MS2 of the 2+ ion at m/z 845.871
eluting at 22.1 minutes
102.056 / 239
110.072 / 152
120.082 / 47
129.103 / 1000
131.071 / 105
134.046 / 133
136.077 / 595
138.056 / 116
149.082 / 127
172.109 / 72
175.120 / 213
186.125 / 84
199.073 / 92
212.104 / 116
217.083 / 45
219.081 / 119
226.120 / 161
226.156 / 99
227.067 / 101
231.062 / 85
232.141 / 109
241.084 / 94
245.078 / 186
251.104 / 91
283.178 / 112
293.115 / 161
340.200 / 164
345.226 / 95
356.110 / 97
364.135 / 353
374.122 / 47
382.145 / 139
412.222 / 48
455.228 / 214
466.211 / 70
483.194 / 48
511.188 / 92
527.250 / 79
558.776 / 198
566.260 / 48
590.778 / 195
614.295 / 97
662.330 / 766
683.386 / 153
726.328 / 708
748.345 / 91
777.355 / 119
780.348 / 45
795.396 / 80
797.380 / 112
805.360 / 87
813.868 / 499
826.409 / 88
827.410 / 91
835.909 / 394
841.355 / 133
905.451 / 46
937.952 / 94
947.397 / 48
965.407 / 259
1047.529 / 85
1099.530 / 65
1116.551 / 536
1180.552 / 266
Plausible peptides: {"MSYEPNKDPYGSM[Oxidation]R": "secure, 99%"}
Molecular formula: C71H107N19O25S2
Theoretical neutral mass: 1689.7127 Da
Intensity explained: 55%
Bond coverage: 8 of 13
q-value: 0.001
Protein match: AT-rich interactive domain-containing protein 1A (ARID1A, O14497)
Taxon: Homo sapiens
Neutral mass: 1689.727 Da
Order not shown by the fragments: P5-K7, P9-Y10, G11-M13
Fragment matches: imm(E) = 102.056, imm(Y) = 136.077, y1 = 175.120, b2 = 219.081, internal PNK = 340.200, b3-H2O = 364.135, b3 = 382.145, internal PNKD = 455.228, y4 = 466.211, a4 = 483.194, b4 = 511.188, y10-CH4SO^2 = 558.776, y10^2 = 590.778, y6-CH4SO = 662.330, y6 = 726.328, y13-CH4SO^2 = 748.345, y7-CH4SO = 777.355, y13^2 = 780.348, p-CH4SO^2 = 813.868, y7 = 841.355, y8-CH4SO = 905.451, b8-H2O = 947.397, b8 = 965.407, y10-CH4SO = 1116.551, y10 = 1180.552

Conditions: The material is from Homo sapiens. The study identifies chromatin-bound proteins interacting with ARID1A, BRG1 and estrogen receptor alpha in MCF7 breast cancer cells, and with estrogen receptor alpha in ER-positive patient-derived xenografts, using RIME (rapid immunoprecipitation mass spectrometry of endogenous proteins). IgG pull-downs serve as controls, and xenograft samples were quantified by TMT-multiplexed qPLEX-RIME. Conditions of this sample: treatment: BRG1 immunoprecipitation; extract: chromatin-bound proteins (RIME); method: Q Exactive HF, data-dependent MS2, label-free. Protein digestion was performed with trypsin. Ions fragmented via HCD.